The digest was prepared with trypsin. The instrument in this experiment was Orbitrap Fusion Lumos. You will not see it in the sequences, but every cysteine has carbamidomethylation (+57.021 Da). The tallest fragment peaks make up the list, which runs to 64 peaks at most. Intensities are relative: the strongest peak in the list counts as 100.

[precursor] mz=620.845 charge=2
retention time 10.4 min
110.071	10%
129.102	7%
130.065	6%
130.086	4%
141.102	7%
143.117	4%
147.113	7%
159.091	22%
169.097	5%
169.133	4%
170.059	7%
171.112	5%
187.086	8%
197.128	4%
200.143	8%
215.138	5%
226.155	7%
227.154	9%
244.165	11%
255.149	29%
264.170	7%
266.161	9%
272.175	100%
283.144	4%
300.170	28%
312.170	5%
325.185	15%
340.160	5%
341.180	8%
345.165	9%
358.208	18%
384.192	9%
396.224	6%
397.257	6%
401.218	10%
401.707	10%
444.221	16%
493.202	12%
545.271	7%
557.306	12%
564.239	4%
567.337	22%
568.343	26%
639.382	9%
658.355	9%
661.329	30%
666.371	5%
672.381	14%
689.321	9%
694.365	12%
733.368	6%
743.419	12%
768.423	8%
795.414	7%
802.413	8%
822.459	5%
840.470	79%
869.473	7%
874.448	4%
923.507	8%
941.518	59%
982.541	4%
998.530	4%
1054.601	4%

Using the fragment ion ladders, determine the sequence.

The uncharged mass of the precursor at m/z 620.845 (2+) is 1239.675 Da.

The y ladder begins at 19.018 (water plus a proton) and is read from the C-terminus:
y1 147.113: +128.095 = K
y3 397.257: +250.144 = tentatively H + L/I, order unknown
y5 672.381: +275.124 = tentatively F + Q, or K + M(+15.99), order unknown
y6 743.419: +71.038 = A
y7 840.470: +97.051 = P
y8 941.518: +101.048 = T
y9 1054.601: +113.083 = L/I
Final y -> MH+: 186.08 = W

b ladder from the N-terminus, baseline proton = 1.007:
b2 300.170: +299.163 = tentatively L/I + W, order unknown
b3 401.218: +101.048 = T

The steps fix WLTPA[gap 275.124][gap 250.144]K, where a mass stands for residues that they leave open. I and L are not distinguished.

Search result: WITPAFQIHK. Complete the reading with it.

FQ weighs 275.127, for the gap of 275.124.
IH weighs 250.143, for the gap of 250.144.
Total: 1239.676 Da calculated, 1239.675 Da from the precursor.

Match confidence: near certain
Peak assignments:
ion	m/z
a2+	272.175
y7+	840.470
y8+	941.518
b2+	300.170
Imm-W	159.091
int PAFQ	444.221
y5+	672.381
int PAFQIH	694.365
y6+	743.419
int PAFQI	557.306
Imm-H	110.071
b3+	401.218
y2-H2O+	266.161
y8-H2O+	923.507
y1+	147.113
int PA-CO	141.102
y1-H2O+	129.102
y3+	397.257
int IT	215.138
int PA	169.097
y9+	1054.601
y1-NH3+	130.086
int IT-H2O	197.128